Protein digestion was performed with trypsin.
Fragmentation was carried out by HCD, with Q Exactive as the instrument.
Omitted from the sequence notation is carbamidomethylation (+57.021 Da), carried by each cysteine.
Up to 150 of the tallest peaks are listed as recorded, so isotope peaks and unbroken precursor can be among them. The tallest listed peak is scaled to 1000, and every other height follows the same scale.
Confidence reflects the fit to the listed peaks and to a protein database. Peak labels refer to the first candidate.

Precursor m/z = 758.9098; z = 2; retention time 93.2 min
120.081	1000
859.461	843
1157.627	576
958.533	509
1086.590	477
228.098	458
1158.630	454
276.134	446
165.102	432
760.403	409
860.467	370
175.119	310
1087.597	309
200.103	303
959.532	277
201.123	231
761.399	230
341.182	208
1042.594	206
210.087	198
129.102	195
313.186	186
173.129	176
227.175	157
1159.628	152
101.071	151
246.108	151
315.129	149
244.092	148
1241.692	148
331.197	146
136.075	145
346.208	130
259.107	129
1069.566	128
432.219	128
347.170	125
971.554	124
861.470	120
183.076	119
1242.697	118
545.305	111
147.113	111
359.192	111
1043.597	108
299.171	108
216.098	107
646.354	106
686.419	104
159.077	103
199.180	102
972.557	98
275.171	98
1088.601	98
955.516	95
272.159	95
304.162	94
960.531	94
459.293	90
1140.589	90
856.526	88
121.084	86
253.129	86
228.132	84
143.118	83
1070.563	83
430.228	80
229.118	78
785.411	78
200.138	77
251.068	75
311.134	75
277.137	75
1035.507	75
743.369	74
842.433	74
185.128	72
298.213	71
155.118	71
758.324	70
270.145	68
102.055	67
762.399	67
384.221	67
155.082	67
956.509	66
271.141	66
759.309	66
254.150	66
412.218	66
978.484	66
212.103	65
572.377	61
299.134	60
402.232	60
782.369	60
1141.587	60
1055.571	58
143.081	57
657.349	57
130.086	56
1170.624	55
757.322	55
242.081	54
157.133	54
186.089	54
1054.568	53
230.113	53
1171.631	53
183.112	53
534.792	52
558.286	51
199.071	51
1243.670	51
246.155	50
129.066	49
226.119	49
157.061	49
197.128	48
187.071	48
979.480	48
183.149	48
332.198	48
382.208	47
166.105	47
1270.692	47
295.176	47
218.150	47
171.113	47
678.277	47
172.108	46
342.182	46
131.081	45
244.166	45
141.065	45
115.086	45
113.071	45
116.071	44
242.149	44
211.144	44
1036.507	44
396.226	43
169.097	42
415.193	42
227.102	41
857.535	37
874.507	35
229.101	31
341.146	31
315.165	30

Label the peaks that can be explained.
147.11 [y1 +K]; 218.15 [y2 +A]; 275.17 [y3 +G]; 346.21 [y4 +A]; 459.29 [y5 +L]; 572.38 [y6 +L]; 686.42 [y7 +N]; 856.53 [y9 +AV]; 971.55 [y10 +D]; 1042.59 [y11 +A]; 1241.69 [y13 +AQ]; 276.13 [b2 +FQ]; 347.17 [b3 +A]; 129.10 [y1-H2O]; 130.09 [y1-NH3]; 200.14 [y2-H2O]; 201.12 [y2-NH3]; 259.11 [b2-NH3]; 200.10 [AGA internal]; 242.15 [LAG internal]; 271.14 [AQA internal]; 298.21 [LLA internal]; 313.19 [LAGA internal]; 315.13 [QAD internal]; 101.07 [Q immonium]; 120.08 [F immonium]; 121.08 [F immonium isotope]; 277.14 [b2 isotope]; 857.54 [y9 isotope]; 972.56 [y10 isotope]; 1043.60 [y11 isotope]; 1242.70 [y13 isotope]

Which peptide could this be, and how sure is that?
FQAQADAVNLLAGAK - 99%
Looks chimeric with: ASSIAQVVNTLQER (2+, m/z 758.41): 159.08 [b2]; 175.12 [y1]; 246.11 [b3]; 304.16 [y2]; 359.19 [b4]; 430.23 [b5]; 432.22 [y3]; 545.31 [y4]; 558.29 [b6]; 646.35 [y5]; 859.46 [y7]; 958.53 [y8]; 1086.59 [y9]; 1157.63 [y10]